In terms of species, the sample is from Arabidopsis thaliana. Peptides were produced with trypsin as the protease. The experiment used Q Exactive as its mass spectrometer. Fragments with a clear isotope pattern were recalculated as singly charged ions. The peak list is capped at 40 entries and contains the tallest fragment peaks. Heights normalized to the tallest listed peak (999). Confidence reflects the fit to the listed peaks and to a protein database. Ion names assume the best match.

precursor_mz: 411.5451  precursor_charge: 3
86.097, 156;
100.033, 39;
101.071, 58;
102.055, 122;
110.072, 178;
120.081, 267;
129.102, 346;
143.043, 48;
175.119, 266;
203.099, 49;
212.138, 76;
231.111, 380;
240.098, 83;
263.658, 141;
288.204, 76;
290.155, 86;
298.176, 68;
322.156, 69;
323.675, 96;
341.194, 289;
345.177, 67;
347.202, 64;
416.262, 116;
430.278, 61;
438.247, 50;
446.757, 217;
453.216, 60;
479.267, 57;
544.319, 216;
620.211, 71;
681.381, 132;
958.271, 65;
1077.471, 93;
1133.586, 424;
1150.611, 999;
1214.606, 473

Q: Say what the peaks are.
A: 175.119 = y1 +R, 288.204 = y2 +L, 416.262 = y3 +Q, 544.319 = y4 +Q, 681.381 = y5 +H, 341.194 = y5^2, 102.055 = a1, 86.097 = imm(L/I), 101.071 = imm(Q), 110.072 = imm(H), 120.081 = imm(F)

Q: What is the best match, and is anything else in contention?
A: EFM(+15.99)KHQQLR (high, 99%)

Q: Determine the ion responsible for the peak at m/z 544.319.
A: m/z 544.319 is assigned as y4, that is, the last 4 residues (QQLR), charge 1+.

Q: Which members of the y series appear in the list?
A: y1, y2, y3, y4 and y5.

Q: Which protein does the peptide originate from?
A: 2S seed storage protein 5 (SESA5, Q9FH31), residues 46 to 54.

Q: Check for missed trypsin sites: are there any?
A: Missed after K4; count 1.